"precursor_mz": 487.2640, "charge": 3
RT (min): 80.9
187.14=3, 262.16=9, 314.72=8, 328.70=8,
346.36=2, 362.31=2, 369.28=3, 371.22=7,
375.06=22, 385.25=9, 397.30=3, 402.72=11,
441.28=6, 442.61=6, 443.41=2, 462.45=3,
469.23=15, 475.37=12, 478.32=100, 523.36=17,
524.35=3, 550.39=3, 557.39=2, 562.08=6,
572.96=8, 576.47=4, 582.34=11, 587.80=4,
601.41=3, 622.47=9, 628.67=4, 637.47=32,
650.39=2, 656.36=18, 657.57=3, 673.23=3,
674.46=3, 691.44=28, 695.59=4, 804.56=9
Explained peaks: {"462.45": "y4", "576.47": "y5", "691.44": "y6", "346.36": "y6(2+)", "804.56": "y7", "402.72": "y7(2+)", "637.47": "y11(2+)", "187.14": "b2", "557.39": "b5", "656.36": "b6", "328.70": "b6(2+)", "385.25": "b7(2+)", "550.39": "b10(2+)", "674.46": "y6-NH3"}
Peptide matches:
1. DAVRDVLDNTTLK, 0.99
PTMs: none
Matched intensity: 33%
Species: Staphylococcus aureus
Measured neutral mass: 1458.770 Da
Order not fixed by the main ion series: D1-A2, V3-D5, T11-K13

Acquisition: The sample was taken from Staphylococcus aureus subsp. aureus str. Newman. Conditions of this sample: strain: Newman; material: cells; medium: chemically defined medium without methionine; treatment: methionine addition after methionine deprivation; dose: 10 mM methionine; time: 60 min after methionine addition; method: Orbitrap Elite, label-free. Digestion was done with trypsin. The fragmentation method was CID. MS2 resolution: low (0.5 m/z tolerance).